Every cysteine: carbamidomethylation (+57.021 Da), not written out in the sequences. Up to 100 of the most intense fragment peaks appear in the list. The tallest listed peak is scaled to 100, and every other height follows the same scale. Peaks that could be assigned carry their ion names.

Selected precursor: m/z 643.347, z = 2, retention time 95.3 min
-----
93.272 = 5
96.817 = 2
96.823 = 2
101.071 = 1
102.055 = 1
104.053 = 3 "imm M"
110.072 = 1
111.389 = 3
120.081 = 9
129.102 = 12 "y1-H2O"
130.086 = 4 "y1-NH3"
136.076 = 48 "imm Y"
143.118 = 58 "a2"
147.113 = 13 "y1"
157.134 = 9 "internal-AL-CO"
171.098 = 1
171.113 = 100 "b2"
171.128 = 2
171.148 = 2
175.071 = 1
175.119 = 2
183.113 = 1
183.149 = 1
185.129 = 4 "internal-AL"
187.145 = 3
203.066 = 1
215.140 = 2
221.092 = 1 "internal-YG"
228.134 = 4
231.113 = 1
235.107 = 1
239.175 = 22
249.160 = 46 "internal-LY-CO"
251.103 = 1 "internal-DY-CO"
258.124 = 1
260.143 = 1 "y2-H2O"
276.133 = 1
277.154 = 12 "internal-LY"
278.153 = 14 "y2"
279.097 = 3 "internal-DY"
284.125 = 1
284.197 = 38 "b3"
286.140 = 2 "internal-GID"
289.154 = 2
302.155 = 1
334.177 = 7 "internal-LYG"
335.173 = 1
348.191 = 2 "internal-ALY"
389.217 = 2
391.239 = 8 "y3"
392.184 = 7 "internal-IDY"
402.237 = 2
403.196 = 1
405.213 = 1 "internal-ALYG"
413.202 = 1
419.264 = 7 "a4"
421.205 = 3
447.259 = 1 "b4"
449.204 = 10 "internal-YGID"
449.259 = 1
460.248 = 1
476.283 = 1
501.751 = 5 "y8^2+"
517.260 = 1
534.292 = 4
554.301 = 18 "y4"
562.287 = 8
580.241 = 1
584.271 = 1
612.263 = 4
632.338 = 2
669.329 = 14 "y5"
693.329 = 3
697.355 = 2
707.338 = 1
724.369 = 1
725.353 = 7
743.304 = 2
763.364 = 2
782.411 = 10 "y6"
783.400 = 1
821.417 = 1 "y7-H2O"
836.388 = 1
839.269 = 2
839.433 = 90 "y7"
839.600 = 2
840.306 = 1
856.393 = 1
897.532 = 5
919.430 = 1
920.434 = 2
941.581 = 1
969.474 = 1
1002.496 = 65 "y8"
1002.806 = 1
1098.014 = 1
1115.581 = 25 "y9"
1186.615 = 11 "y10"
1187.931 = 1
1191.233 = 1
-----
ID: VALYGIDYLMK
Est. probability: 99%
Could also be: none
PTMs: none | Elemental formula: C61H96N12O16S | Calculated monoisotopic mass: 1284.6788 Da | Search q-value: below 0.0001 | Protein match: Formate acetyltransferase 1 (pflB, P09373) | Residues: 185-195 | Organism: Escherichia coli

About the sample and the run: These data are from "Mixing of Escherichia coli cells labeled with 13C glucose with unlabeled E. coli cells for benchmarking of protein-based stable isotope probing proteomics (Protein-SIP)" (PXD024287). The sample material stems from Escherichia coli. The sample: strain: K-12; material: cell pellet; medium: M9 minimal medium with glucose. Proteolysis was carried out with trypsin. Peptides were fragmented with HCD and the spectra were recorded on Q Exactive Plus.